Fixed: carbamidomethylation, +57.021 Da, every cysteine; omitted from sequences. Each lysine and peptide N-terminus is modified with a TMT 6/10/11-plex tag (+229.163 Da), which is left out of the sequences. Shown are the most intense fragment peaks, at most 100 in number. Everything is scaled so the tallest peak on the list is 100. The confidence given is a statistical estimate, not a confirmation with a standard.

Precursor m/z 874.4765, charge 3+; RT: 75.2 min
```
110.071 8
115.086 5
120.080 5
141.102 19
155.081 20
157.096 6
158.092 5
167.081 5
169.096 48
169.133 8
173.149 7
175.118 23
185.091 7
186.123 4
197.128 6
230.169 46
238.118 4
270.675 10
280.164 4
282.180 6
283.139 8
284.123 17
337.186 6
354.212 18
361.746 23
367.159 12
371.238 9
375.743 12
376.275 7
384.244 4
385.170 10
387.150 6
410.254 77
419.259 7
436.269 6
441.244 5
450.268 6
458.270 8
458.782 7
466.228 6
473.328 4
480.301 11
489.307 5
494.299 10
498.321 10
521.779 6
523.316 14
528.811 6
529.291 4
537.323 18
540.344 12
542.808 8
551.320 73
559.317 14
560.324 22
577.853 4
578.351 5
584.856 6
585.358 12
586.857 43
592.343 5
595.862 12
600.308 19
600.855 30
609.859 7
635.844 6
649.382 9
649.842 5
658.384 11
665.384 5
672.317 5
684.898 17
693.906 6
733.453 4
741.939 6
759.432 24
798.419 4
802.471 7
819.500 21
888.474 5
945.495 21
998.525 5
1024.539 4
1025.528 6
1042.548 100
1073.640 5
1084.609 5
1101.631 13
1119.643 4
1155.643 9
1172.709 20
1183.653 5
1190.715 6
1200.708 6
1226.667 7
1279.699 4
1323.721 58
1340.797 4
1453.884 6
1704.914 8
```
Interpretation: PGRPLS[Phospho]PANVPALPGETVTSPVR, firm
Calculated mass: 2620.3941 Da
Intensity explained: 69%
Backbone bonds with an ion: 16 of 22
Order not fixed by the main ion series: P1-G2, P4-L5, P7-N9, A12-L13, P21-V22
Fragment assignments:
  141.102 internal-PA-28
  155.081 internal-PG
  157.096 internal-SP-28
  158.092 y1-17
  167.081 internal-SP-18
  169.096 internal-PA
  169.133 internal-VP-28
  175.118 y1
  185.091 internal-SP
  186.123 y3(2+)
  197.128 internal-VP
  230.169 tag ion
  270.675 b3(2+)
  280.164 y5(2+)
  282.180 internal-PAL
  283.139 internal-PAN
  284.123 internal-PGE
  354.212 y3-17
  371.238 y3
  375.743 b5(2+)
  384.244 b2
  385.170 internal-PGET
  410.254 b6-98(2+)
  441.244 y4-17
  458.270 y4
  458.782 b7-98(2+)
  494.299 b8-98(2+)
  521.779 y10(2+)
  523.316 b3-17
  540.344 b3
  551.320 b9-98(2+)
  559.317 y5
  600.308 b9(2+)
  600.855 b10-98(2+)
  649.382 b11-98(2+)
  649.842 b10(2+)
  658.384 y6
  684.898 b12-98(2+)
  733.453 b5-17
  759.432 y7
  819.500 b6-98
  888.474 y8
  945.495 y9
  1024.539 y10-18
  1025.528 y10-17
  1042.548 y10
  1101.631 b9-98
  1200.708 b10-98
  1226.667 y12
  1323.721 y13
  1704.914 y17

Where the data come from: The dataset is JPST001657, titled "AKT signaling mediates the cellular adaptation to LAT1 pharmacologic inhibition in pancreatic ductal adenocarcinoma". The sample analysed here came from Homo sapiens. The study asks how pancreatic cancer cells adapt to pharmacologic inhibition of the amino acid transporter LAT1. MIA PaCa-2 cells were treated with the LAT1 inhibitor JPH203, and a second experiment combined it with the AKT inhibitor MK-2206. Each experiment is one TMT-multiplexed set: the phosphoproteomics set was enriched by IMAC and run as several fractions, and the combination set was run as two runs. Cell lysates digested, labelled with tandem mass tags, phosphopeptides enriched by immobilized metal affinity chromatography (stepwise elution fractions); LC-MS/MS on a Q Exactive with MS2-based TMT quantitation. Proteins were proteolysed with trypsin. The spectra were recorded on Q Exactive.